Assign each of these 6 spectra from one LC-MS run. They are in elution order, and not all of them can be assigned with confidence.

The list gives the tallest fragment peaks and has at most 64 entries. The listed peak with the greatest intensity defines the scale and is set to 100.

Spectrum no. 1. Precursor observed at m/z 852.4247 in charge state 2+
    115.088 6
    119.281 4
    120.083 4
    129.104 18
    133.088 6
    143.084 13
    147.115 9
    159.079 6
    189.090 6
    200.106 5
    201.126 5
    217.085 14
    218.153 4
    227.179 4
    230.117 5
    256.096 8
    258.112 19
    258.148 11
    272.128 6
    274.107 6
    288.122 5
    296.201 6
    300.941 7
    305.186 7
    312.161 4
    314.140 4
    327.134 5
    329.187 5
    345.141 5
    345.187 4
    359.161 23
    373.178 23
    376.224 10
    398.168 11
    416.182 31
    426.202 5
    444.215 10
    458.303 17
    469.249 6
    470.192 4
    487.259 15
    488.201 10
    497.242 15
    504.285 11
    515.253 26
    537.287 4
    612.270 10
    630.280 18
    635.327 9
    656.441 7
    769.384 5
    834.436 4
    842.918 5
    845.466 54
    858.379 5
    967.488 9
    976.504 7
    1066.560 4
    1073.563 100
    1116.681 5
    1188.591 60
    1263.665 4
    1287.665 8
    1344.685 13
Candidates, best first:
#1 AADTGVDPMPLMQASAK as its M+1 isotope (99%)
Matched intensity: 79% | Measured neutral mass: 1702.835 Da (M+1 peak) | Residues the ladder does not order: P10-L11
Fragment ions: a2 115.088, y1-18 129.104, b2 143.084, y1 147.115, internal TG 159.079, internal DT-28 189.090, internal QA 200.106, y2-17 201.126, internal DT 217.085, y2 218.153, a3 230.117, internal DTG-18 256.096, b3 258.112, internal TGV 258.148, internal GVD 272.128, internal DTG 274.107, internal ADT 288.122, y3 305.186, internal VDP 312.161, b4 359.161, internal DTGV 373.178, y4 376.224, b5 416.182, y5-17 487.259, b6-18 497.242, y5 504.285, b6 515.253, y10(2+) 537.287, b7-18 612.270, b7 630.280, y6 635.327, p-18(2+) 842.918, y8 845.466, b9 858.379, y9 976.504, y10 1073.563, y11 1188.591, y12 1287.665, y13 1344.685

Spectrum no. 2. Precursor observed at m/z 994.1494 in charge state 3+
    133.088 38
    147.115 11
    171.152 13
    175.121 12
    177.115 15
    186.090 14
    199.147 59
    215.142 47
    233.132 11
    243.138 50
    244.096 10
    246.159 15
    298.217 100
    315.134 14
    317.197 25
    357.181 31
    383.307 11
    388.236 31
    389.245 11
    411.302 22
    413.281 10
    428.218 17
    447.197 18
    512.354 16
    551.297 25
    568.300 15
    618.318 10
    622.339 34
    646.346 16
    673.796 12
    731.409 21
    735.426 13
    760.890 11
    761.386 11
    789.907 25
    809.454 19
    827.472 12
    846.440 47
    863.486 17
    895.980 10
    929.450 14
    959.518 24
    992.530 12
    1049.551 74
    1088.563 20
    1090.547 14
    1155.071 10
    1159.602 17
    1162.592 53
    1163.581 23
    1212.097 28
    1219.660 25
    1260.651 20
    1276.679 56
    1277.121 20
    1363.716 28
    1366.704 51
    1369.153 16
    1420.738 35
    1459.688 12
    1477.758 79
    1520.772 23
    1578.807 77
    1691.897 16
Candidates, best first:
#1 IENAENEEM[Oxidation]NRLPYTAEIDLNDLEK as its M+1 isotope (99%)
Matched intensity: 28% | Measured neutral mass: 2979.426 Da (M+1 peak) | Residues the ladder does not order: I1-E2, E8-R11, P13-Y14, N21-D22, L23-E24
Fragment ions: y1 147.115, a2 215.142, b2 243.138, internal ENA 315.134, b3 357.181, y3 389.245, b4 428.218, y5 618.318, b11(2+) 673.796, y6 731.409, y13(2+) 760.890, y13(2+) M+1 761.386, y7 846.440, y8 959.518, y9 1088.563, y18(2+) 1090.547, y19(2+) 1155.071, y10 1159.602, y20(2+) 1212.097, y11 1260.651, y23(2+) 1369.153, y13 1520.772

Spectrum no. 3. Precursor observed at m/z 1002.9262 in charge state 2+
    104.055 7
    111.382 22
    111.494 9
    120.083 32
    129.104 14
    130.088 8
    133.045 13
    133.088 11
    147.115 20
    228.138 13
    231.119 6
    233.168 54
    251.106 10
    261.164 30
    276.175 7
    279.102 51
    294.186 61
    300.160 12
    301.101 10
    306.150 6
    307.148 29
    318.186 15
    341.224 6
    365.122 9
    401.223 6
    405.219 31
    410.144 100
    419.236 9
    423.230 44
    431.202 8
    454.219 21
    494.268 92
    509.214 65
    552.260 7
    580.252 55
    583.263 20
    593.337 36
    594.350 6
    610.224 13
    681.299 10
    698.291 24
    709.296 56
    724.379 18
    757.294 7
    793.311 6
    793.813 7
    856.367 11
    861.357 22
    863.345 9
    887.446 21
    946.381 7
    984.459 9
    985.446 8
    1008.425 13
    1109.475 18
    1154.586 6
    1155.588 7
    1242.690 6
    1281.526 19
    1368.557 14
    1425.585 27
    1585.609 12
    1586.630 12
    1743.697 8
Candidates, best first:
#1 IFGTC[Carbamidomethyl]GSGDTFYDEFC[Carbamidomethyl]K as its M+1 isotope (99%)
Matched intensity: 34% | Measured neutral mass: 2003.838 Da (M+1 peak) | Residues the ladder does not order: I1-F2, G8-D9
Fragment ions: immonium F 120.083, y1-18 129.104, y1-17 130.088, immonium C(cam) 133.045, y1 147.115, a2 233.168, b2 261.164, internal FGT 306.150, y2 307.148, b3 318.186, b4-18 401.223, b4 419.236, y3 454.219, y4 583.263, y5 698.291, y13(2+) 793.311, y13(2+) M+1 793.813, y6 861.357, y15-18(2+) 863.345, y7 1008.425, y8 1109.475, y10 1281.526, y11 1368.557, y12 1425.585, y13 1585.609, y15 1743.697

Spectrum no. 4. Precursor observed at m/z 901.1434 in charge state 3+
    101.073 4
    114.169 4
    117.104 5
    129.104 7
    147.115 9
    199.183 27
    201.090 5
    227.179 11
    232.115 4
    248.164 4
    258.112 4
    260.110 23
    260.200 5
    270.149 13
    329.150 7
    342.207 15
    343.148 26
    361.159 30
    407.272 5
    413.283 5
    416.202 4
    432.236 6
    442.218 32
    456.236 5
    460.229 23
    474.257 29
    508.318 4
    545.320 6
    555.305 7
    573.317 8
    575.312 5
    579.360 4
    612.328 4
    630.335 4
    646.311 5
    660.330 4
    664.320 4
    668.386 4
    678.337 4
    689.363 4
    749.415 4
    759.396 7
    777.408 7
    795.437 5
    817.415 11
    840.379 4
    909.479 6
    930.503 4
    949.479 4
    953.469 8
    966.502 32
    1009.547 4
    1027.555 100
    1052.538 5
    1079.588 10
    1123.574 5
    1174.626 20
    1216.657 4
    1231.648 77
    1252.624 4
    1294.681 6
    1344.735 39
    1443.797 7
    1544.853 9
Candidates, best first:
#1 LIDVTNN[Deamidated]HSSLVAEQLGNTDATFIK (45%)
#2 LIDVTN[Deamidated]NHSSLVAEQLGNTDATFIK (45%)
Same sequence; the site is what is uncertain.
Measured neutral mass: 2700.408 Da
Fragment ions (top candidate): immonium Q 101.073, y1-18 129.104, y1 147.115, a2 199.183, b2 227.179, y2 260.200, internal AEQ 329.150, b3 342.207, y3 407.272, y4 508.318, y5 579.360, y7 795.437, y8 909.479, y9-17 949.479, y9 966.502, y10 1079.588, b12 1294.681

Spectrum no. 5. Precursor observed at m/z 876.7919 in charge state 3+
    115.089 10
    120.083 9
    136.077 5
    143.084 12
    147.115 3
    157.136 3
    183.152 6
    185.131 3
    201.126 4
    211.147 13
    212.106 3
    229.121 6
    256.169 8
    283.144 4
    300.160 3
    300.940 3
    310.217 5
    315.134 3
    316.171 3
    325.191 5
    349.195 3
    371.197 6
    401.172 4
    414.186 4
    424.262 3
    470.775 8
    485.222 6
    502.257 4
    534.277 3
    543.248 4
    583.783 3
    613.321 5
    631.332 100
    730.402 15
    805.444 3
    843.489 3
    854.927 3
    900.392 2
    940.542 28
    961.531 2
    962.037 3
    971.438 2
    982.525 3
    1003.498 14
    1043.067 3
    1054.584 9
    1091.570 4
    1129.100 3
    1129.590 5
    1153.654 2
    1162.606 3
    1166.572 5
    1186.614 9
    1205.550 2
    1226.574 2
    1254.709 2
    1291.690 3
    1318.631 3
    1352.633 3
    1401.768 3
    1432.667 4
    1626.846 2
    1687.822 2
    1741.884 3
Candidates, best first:
#1 AAIDGDYGAALHAFTVNPLVPGGAMAK as its M+1 isotope (99%)
Matched intensity: 81% | Measured neutral mass: 2627.354 Da (M+1 peak) | Residues the ladder does not order: G5-D6, G8-L11, H12-A13, G22-A24, M25-A26
Fragment ions: a2 115.089, immonium F 120.083, immonium Y 136.077, b2 143.084, y1 147.115, internal AI-28 157.136, internal PL-28 183.152, internal AI 185.131, y2-17 201.126, internal PL 211.147, internal NP 212.106, internal ID 229.121, b3 256.169, internal PGGA 283.144, internal AID 300.160, internal PLV 310.217, y7(2+) 316.171, internal NPL 325.191, y3 349.195, b4 371.197, internal IDGD 401.172, internal PGGAM 414.186, internal VNPL 424.262, y10(2+) 470.775, internal PGGAMA 485.222, y6 534.277, b6 543.248, y7 631.332, y8 730.402, y16(2+) 805.444, y9 843.489, y10 940.542, y20(2+) 961.531, y20(2+) M+1 962.037, y21(2+) 1043.067, y11 1054.584, y22-18(2+) 1091.570, y23(2+) 1129.100, y12 1153.654, y24(2+) 1186.614, y13 1254.709, y14 1401.768, b17 1687.822

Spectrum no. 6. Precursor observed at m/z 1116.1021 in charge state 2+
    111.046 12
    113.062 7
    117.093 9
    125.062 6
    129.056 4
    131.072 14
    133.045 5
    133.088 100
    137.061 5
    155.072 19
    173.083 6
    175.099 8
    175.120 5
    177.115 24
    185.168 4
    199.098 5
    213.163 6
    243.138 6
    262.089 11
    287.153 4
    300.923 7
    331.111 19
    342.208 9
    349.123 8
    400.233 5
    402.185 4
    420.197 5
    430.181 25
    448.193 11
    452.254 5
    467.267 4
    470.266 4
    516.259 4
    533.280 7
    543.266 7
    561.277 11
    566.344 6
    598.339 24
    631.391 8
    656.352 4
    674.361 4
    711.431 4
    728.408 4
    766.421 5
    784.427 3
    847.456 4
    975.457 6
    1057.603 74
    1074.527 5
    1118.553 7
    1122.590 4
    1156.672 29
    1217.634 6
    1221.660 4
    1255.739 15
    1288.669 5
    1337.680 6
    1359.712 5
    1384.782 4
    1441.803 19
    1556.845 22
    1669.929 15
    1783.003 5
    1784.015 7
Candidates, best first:
#1 C[Carbamidomethyl]TSVLLDGEVVPLTDELLTR as its M+1 isotope (99%)
Matched intensity: 52% | Measured neutral mass: 2230.190 Da (M+1 peak) | Residues the ladder does not order: C1-T2, P12-L13, T14-D15, E16-T19
Fragment ions: a1 133.045, y1 175.120, internal VL-28 185.168, internal VL 213.163, internal EL 243.138, b2 262.089, b3-18 331.111, internal LLD 342.208, b3 349.123, a4 420.197, b4-18 430.181, b4 448.193, a5 533.280, b5-18 543.266, b5 561.277, y5 631.391, b6-18 656.352, b6 674.361, y6-18 728.408, y7 847.456, b9 975.457, y9 1057.603, b10 1074.527, y10 1156.672, y11 1255.739, y12 1384.782, y13 1441.803, y14 1556.845, y15 1669.929, y16 1783.003, y16 M+1 1784.015

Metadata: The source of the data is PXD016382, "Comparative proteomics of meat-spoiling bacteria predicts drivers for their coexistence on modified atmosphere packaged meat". Proteolytic enzyme: trypsin. The mass spectrometer used was Q Exactive HF-X, with HCD as the fragmentation method.